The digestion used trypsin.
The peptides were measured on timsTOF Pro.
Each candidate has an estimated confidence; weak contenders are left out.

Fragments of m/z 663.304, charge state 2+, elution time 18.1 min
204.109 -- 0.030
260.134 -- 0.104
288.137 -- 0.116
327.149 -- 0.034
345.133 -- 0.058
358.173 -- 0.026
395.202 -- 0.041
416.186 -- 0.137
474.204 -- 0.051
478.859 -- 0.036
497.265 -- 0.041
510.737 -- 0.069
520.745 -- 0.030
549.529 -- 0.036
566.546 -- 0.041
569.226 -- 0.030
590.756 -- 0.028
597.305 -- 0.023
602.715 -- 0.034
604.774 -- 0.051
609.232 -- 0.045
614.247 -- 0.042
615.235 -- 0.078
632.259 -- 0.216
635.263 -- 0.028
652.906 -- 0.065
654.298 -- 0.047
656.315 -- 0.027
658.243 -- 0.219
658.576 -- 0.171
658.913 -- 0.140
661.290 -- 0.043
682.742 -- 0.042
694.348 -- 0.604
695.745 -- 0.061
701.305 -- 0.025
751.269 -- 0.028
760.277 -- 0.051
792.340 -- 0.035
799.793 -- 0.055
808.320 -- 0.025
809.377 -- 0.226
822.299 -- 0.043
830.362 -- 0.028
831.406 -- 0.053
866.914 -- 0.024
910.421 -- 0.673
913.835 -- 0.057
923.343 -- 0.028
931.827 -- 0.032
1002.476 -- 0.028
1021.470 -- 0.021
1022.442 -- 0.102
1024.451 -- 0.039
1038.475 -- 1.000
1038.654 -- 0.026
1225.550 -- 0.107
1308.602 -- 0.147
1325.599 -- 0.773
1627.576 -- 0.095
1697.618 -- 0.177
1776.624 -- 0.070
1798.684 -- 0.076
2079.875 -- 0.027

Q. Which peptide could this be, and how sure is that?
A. TWQTDPTTGYR
How sure: confident

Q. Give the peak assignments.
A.
260.134 a2
288.137 b2
395.202 y3
416.186 b3
510.737 y9-18^2
597.305 y5
614.247 b5-18
615.235 b5-17
632.259 b5
654.298 precursor-18^2
694.348 y6
792.340 y7-17
809.377 y7
830.362 b7
910.421 y8
1021.470 y9-17
1038.475 y9
1325.599 precursor

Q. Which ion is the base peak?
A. Identity of m/z 1038.475: y9 - the last 9 residues (QTDPTTGYR), charge 1+.